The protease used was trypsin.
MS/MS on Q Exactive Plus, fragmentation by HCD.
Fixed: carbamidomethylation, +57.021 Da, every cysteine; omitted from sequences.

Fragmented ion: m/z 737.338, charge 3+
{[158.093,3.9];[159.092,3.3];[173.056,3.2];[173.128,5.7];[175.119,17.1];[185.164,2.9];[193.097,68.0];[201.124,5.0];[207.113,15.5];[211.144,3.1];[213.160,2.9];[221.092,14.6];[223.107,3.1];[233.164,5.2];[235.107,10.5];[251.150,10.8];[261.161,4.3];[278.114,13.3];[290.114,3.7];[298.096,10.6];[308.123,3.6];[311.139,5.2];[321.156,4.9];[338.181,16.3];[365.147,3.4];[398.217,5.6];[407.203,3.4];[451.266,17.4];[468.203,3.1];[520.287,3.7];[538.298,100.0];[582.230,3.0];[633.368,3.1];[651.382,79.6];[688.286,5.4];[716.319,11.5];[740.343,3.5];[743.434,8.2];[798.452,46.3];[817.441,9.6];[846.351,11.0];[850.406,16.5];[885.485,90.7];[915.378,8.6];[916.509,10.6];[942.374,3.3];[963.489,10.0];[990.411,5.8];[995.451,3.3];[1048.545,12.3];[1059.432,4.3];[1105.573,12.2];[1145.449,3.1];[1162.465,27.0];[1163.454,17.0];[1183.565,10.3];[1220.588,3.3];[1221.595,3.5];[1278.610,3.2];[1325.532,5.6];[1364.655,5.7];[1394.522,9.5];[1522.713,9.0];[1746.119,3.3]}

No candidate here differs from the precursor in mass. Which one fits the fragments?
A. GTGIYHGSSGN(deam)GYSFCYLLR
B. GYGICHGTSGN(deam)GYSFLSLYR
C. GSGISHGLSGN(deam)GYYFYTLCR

GYGICHGTSGN(deam)GYSFLSLYR, choice B. Matched b and y ion counts: 1 for A, 20 for B and 1 for C.

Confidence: 99%
Interpreted peaks: 175.119 is y1; 338.181 is y2; 451.266 is y3; 538.298 is y4; 651.382 is y5; 798.452 is y6; 885.485 is y7; 1048.545 is y8; 1105.573 is y9; 1220.588 is y10; 1364.655 is y12; 1522.713 is y14; 995.451 is y18++; 221.092 is b2; 278.114 is b3; 688.286 is b6; 846.351 is b8; 990.411 is b10; 1162.465 is b12; 1325.532 is b13; 158.093 is y1-NH3; 321.156 is y2-NH3; 520.287 is y4-H2O; 633.368 is y5-H2O; 915.378 is b9-H2O; 1145.449 is b12-NH3; 1394.522 is b14-H2O; 193.097 is a2; 173.056 is int(GN(deam)); 173.128 is int(LS-CO); 201.124 is int(LS); 207.113 is int(SF-CO); 233.164 is int(FL-CO); 235.107 is int(SF); 261.161 is int(FL); 290.114 is int(GYS-H2O); 298.096 is int(CH); 308.123 is int(GYS); 468.203 is int(GICH); 1221.595 is y10 M+1